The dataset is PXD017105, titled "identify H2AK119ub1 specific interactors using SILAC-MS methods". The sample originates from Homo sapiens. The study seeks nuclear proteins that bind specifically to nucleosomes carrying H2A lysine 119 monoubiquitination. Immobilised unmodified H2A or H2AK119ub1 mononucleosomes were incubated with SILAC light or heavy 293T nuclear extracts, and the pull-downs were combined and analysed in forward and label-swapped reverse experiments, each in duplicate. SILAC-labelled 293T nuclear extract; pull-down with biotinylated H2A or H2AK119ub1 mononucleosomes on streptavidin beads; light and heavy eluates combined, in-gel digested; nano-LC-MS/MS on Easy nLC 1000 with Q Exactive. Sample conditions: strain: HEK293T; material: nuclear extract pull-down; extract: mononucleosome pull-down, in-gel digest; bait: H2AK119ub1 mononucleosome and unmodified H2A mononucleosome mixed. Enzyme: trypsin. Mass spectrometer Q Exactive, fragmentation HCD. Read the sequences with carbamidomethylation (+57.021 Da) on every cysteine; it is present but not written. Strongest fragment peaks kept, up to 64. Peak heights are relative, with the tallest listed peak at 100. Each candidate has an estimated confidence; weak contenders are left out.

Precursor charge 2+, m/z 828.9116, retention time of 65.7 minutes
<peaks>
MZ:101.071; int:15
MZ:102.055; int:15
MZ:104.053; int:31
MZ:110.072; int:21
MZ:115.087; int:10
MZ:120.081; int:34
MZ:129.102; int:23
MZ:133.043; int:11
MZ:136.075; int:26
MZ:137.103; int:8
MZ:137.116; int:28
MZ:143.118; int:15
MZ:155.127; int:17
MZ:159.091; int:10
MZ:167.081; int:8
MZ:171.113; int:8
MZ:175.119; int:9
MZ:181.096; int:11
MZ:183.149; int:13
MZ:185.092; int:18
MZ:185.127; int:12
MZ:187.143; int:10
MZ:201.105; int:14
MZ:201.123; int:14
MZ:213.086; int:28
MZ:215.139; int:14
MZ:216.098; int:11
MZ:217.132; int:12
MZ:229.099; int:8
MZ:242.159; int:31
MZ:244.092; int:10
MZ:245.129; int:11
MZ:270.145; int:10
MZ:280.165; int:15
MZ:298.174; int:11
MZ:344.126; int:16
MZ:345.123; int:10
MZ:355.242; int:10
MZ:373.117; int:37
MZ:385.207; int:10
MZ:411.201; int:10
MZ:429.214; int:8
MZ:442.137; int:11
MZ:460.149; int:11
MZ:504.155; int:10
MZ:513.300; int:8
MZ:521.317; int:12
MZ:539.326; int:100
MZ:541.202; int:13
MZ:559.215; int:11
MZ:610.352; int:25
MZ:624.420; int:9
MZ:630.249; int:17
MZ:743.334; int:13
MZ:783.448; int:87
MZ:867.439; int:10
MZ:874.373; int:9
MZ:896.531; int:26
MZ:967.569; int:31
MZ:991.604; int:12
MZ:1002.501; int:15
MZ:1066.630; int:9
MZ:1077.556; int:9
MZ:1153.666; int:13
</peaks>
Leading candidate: MPDCSVALPFPSISK(+8.01) (confidence 99%)
Mods: a heavy SILAC label on K15; Theoretical neutral mass: 1655.8142 Da; Precursor mass error: -3.4 ppm; Intensity explained: 67%; Cleavages seen: 11 of 14; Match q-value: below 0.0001; Taxon: Homo sapiens; Neutral mass: 1655.809 Da; Order not fixed by the main ion series: M1-P2, P9-F10, P11-S12
Peak labels: 104.053 (immonium M); 120.081 (immonium F); 133.043 (immonium C(cam)); 137.116 (y1-H2O); 143.118 (int. VA-CO); 155.127 (y1); 167.081 (int. PS-H2O); 171.113 (int. VA); 185.092 (int. PS); 185.127 (int. AL); 201.105 (a2); 201.123 (int. SI); 213.086 (int. PD); 217.132 (int. PF-CO); 229.099 (b2); 242.159 (y2); 245.129 (int. PF); 280.165 (int. PSI-H2O); 298.174 (int. PSI); 344.126 (b3); 355.242 (y3); 373.117 (int. PDC); 385.207 (int. PSIS); 429.214 (int. PFPS); 460.149 (int. PDCS); 504.155 (b4); 521.317 (y5-H2O); 539.326 (y5); 559.215 (int. PDCSV); 630.249 (int. PDCSVA); 783.448 (y7); 874.373 (b8); 896.531 (y8); 967.569 (y9); 1066.630 (y10); 1153.666 (y11)